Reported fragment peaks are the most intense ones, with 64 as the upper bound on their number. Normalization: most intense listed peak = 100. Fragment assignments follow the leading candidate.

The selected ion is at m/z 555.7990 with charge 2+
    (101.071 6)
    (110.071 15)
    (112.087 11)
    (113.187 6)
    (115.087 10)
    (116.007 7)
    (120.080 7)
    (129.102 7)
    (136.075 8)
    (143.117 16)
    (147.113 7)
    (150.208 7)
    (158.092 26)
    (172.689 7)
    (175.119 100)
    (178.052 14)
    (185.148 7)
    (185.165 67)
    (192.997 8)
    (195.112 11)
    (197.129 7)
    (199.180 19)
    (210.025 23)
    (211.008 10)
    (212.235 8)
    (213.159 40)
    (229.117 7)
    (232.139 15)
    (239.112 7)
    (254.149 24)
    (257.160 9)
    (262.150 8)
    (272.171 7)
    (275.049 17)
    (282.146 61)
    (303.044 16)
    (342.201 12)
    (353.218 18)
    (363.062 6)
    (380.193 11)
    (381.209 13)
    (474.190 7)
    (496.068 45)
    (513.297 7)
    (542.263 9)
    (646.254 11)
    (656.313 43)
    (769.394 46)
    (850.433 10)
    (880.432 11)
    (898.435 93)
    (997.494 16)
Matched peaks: y1 +R = 175.119; y2 +G = 232.139; y6 = 542.263; y7 +N = 656.313; y8 +L = 769.394; y9 +E = 898.435; y10 +V = 997.494; b2 +IV = 213.159; b3 +E = 342.201; y1-17 = 158.092; y9-18 = 880.432; a2 = 185.165; int VE = 229.117; immonium R-17 = 112.087
Top candidate: IVELND(-h2o)GGVGR
ID confidence: 0.85
Mods: dehydration on D6
Precursor error: +0.5 ppm
Backbone bonds with an ion: 7 of 10
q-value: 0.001
Precursor neutral mass: 1109.583 Da
Residues whose order the peaks leave open: D6-V9

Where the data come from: Protease: trypsin.